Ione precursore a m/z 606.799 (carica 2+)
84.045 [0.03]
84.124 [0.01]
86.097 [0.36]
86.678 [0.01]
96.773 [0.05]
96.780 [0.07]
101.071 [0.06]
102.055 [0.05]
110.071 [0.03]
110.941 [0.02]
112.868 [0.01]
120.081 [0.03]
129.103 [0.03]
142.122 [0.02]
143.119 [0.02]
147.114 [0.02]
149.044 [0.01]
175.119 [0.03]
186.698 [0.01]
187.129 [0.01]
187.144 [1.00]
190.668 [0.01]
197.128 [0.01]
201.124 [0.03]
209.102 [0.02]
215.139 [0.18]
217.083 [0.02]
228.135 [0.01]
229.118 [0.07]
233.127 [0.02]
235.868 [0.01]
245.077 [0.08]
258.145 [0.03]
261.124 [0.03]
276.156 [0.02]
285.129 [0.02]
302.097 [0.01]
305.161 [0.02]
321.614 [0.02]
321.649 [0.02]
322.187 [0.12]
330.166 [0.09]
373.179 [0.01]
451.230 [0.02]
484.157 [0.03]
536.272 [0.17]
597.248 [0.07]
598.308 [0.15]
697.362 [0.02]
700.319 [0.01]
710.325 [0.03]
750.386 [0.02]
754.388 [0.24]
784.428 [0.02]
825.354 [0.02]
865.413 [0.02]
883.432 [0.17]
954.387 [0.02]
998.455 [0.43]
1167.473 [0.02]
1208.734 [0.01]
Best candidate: TLDEGVFEFR, probability 0.99
Modified residues: none
Cleavages seen: 7 of 9
Species: Bacillus subtilis
Observed mass: 1211.583 Da
Order taken from the database: T1-L2, V6-F7
Ions assigned: y1 (175.119), y2 (322.187), y3 (451.230), y5 (697.362), y6 (754.388), y7 (883.432), y8 (998.455), b2 (215.139), b3 (330.166), y2-NH3 (305.161), y7-H2O (865.413), b2-H2O (197.128), a2 (187.144), internal LD-CO (201.124), internal DE-CO (217.083), internal LD (229.118), internal DE (245.077), internal DEG (302.097), Imm-E-H2O (84.045), Imm-L/I (86.097), Imm-E (102.055), Imm-F (120.081)
Likely interfering peptide: HAC[Carbamidomethyl]DILDELNVPYEK, charge 3, m/z 605.96; its peaks: y1 (147.114), b2 (209.102), y2 (276.156), b4 (484.157), y4 (536.272), b5 (597.248), b6 (710.325), b7 (825.354)

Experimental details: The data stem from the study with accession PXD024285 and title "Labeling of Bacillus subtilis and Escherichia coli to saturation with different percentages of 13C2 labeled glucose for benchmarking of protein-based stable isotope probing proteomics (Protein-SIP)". The study covers Escherichia coli and Bacillus subtilis subsp. subtilis 6051-HGW. Experimental condition: strain: ATCC 6051; material: cells; medium: Bacillus minimal medium with glucose; treatment: glucose-2-13C labeling; dose: 0% 13C2 glucose (natural abundance). Proteolytic enzyme: trypsin. Instrument: Q Exactive Plus; fragmentation: HCD.